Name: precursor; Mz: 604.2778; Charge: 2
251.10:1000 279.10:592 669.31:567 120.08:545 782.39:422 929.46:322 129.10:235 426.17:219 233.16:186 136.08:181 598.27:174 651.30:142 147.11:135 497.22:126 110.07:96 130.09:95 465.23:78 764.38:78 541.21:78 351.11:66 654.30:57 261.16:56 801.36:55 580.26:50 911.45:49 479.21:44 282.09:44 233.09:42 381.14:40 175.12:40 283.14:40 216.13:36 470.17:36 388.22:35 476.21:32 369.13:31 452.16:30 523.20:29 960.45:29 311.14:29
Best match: DYFIATC(+119.00)KK
Match confidence: fairly high, 85%
Close rivals: none
Elemental formula: C53H82N12O16S2; Calculated monoisotopic mass: 1206.5413 Da; Intensity explained: 89%; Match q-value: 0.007; Residues the ladder does not order: D1-Y2, C7-K8
Fragment assignments:
147.11	y1+
497.22	y3+
598.27	y4+
669.31	y5+
782.39	y6+
929.46	y7+
465.23	y7++
279.10	b2+
426.17	b3+
129.10	y1-H2O+
130.09	y1-NH3+
479.21	y3-H2O+
580.26	y4-H2O+
651.30	y5-H2O+
764.38	y6-H2O+
911.45	y7-H2O+
251.10	a2+
233.16	internal FI-CO
261.16	internal FI
283.14	internal YF-CO
311.14	internal YF
351.11	internal C(+119.00)K
452.16	internal TC(+119.00)K
523.20	internal ATC(+119.00)K
120.08	imm. F
136.08	imm. Y

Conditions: Peptides were produced with trypsin as the protease. Analysis was carried out on Q Exactive HF-X.